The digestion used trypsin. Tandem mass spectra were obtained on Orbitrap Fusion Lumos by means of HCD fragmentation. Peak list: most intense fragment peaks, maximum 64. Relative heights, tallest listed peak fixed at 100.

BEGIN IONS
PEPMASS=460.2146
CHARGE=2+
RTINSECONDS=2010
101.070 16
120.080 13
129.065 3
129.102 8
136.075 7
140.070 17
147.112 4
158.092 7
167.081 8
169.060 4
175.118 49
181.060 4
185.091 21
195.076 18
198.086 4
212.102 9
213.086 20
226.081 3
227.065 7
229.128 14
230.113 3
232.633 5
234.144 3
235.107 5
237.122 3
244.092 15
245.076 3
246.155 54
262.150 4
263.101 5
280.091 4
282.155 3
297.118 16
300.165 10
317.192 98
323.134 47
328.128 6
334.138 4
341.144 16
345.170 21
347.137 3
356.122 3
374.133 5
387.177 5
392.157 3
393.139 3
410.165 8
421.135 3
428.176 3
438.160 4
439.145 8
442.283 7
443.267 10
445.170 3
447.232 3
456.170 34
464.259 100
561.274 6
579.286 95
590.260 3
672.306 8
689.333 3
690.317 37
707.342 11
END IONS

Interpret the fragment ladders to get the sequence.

The neutral mass calculated from the precursor m/z 460.2146 and charge 2+ is 918.415 Da.

y series read C-terminus first; origin at water plus a proton (19.018):
y1 175.118: +156.100 = R
y2 246.155: +71.037 = A
y3 317.192: +71.037 = A
y4 464.259: +147.067 = F
y5 579.286: +115.027 = D
y6 707.342: +128.056 = Q
Spacing between the final y ion and MH+: 212.08 = a gap that may be D + P (this step gives no order)

b series, read from the N-terminus, starting from a proton (1.007):
b2 213.086: +212.079 = a gap that may be D + P (this step gives no order)
b3 341.144: +128.058 = Q
b4 456.170: +115.026 = D

What the steps support is [212.079 Da]QDFAAR; they leave the rest open.

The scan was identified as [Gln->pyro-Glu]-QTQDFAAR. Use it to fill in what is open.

Gap 212.079 -> [Gln->pyro-Glu]-QT (212.080)
The peptide's calculated mass is 918.420 Da.

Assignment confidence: 99%
Fragment matches: 464.26 = y4 | 317.19 = y3 | 579.29 = y5 | 246.16 = y2 | 175.12 = y1 | 323.13 = b3-H2O | 690.32 = y6-NH3 | 456.17 = b4 | 185.09 = a2 | 345.17 = y6-H2O++ | 213.09 = b2 | 195.08 = b2-H2O | 101.07 = immonium Q | 341.14 = b3 | 244.09 = int QD | 229.13 = y2-NH3 | 120.08 = immonium F | 707.34 = y6 | 300.17 = y3-NH3 | 212.10 = int TQ-H2O | 439.15 = b4-NH3 | 158.09 = y1-NH3 | 561.27 = y5-H2O | 263.10 = int DF | 232.63 = y4++ | 235.11 = int DF-CO | 334.14 = int DFA | 438.16 = b4-H2O | 428.18 = a4 | 689.33 = y6-H2O | 230.11 = int TQ | 447.23 = y4-NH3